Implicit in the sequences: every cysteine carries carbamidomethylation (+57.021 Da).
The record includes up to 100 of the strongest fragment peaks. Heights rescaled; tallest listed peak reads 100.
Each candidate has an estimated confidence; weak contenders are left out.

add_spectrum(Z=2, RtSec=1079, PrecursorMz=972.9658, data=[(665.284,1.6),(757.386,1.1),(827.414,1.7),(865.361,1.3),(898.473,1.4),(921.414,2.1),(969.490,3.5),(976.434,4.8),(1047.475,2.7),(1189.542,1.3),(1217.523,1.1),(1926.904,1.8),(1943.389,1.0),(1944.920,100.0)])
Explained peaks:
665.284 y7
976.434 y10
1047.475 y11
1189.542 y13
827.414 b9
898.473 b10
969.490 b11
1944.920 precursor
Putative peptide: PATVASTQAAAPVDSGDGMAK
Est. probability: 0.90
Formula: C80H133N23O31S | Calculated mass: 1943.9259 Da | Mass error: -4.5 ppm | Intensity explained: 93% | From protein: Phosphatidylinositol transfer protein SFH5 (PDIGIT_LOCUS13756, A0A9W4UQR0) | Protein positions: 26-46 | Precursor neutral mass: 1943.917 Da

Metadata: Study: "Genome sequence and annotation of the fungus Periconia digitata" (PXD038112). The material is from Periconia digitata. Sample conditions: strain: Y3 (CNCM I-4278); material: mycelium. Proteins were digested with trypsin. The measurements were made on timsTOF Pro.